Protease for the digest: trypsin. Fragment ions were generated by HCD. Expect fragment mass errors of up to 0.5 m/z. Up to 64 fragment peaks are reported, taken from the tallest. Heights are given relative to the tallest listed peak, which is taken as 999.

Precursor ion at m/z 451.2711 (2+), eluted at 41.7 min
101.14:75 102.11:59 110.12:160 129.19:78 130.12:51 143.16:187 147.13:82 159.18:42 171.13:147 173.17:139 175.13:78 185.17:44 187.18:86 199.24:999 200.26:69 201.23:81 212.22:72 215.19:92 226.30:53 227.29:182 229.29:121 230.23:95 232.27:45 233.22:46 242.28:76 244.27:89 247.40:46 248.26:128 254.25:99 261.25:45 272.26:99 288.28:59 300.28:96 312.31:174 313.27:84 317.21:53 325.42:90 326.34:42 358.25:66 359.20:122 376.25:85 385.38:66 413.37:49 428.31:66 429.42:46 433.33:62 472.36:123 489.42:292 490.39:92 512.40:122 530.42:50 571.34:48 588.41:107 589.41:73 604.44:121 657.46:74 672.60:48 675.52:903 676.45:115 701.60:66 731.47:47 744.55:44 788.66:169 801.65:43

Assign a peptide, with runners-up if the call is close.
- LIADLQTK: high

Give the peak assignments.
y1 (147.13); y2 (248.26); y3 (376.25); y4 (489.42); y5 (604.44); y6 (675.52); y7 (788.66); b2 (227.29); b4 (413.37); y1-H2O (129.19); y3-H2O (358.25); y4-NH3 (472.36); y6-H2O (657.46); a2 (199.24); a4 (385.38); y4+i (490.39); y6+i (676.45)